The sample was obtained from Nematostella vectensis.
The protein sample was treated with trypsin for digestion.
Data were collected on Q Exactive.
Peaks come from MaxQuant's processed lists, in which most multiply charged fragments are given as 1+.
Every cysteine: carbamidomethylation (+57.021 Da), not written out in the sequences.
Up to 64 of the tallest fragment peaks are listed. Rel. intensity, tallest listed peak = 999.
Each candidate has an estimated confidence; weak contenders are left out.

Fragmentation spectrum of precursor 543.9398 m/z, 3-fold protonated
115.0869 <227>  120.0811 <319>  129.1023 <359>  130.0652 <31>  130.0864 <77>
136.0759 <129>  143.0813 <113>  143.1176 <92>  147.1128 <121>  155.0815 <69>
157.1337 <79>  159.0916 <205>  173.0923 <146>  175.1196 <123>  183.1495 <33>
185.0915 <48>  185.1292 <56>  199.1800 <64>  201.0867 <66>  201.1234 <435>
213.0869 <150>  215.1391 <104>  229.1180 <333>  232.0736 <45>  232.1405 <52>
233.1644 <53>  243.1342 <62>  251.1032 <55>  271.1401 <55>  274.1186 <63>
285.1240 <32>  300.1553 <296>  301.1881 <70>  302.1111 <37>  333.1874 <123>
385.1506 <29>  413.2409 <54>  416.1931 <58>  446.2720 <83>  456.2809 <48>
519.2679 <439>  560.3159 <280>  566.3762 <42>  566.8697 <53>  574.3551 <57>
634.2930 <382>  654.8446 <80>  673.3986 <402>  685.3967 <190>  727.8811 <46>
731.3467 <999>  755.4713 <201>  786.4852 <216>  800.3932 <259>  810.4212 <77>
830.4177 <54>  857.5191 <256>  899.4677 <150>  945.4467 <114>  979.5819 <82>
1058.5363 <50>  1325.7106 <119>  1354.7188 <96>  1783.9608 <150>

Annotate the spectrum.
y1 +R (175.1196), y2 +G (232.1405), y3 +T (333.1874), y4 +W (519.2679), y5 +D (634.2930), y6 +P (731.3467), y7 +V (830.4177), y8 +D (945.4467), y9 +L (1058.5363), b2 +AA (143.0813), b7 (800.3932), b8 +V (899.4677), a2 (115.0869), KLDV internal (456.2809), Imm-W (159.0916)

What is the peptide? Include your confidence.
AADWKLDVPDWTGR
How sure: 99%